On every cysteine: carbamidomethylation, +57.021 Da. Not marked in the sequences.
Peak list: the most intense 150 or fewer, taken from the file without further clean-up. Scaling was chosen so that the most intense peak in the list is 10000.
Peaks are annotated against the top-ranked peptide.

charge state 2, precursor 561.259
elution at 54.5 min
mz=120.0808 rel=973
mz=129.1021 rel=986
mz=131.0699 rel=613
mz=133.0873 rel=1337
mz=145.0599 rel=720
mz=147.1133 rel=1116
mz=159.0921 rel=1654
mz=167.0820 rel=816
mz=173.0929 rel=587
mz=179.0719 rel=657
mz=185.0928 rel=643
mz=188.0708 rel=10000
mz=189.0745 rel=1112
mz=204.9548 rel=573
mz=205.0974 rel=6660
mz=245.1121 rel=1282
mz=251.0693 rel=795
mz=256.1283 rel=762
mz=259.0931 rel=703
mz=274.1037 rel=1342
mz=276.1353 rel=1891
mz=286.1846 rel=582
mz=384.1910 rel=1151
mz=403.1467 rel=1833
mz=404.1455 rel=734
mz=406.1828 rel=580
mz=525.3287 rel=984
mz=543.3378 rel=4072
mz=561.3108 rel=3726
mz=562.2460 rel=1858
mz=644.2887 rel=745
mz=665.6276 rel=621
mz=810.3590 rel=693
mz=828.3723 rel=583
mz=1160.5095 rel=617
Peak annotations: y1 +W at 205.0974, y2 +A at 276.1353, b2 +SG at 145.0599, b3 +E at 274.1037, b4 +E at 403.1467, b7 +IGA at 644.2887, b9-H2O at 828.3723, W immonium at 159.0921
Top hit: SGEEIGATTAW [0.99]
Monoisotopic mass: 1120.5037 Da | Explained intensity: 29% | Bonds covered: 6 of 10 | Protein match: DNA, SC038 (AO090038000131, Q2U395) | Protein positions: 409-419 | Organism: Aspergillus oryzae

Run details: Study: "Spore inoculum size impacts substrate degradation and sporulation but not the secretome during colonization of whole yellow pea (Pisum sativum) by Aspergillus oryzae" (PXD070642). The study covers Lathyrus oleraceus and Aspergillus oryzae RIB40. Conditions of this sample: material: aqueous extract of colonized pea; time: 7 days; medium: whole yellow pea (solid-state fermentation). Proteins were cut into peptides with trypsin. Acquisition instrument: Orbitrap Exploris 480.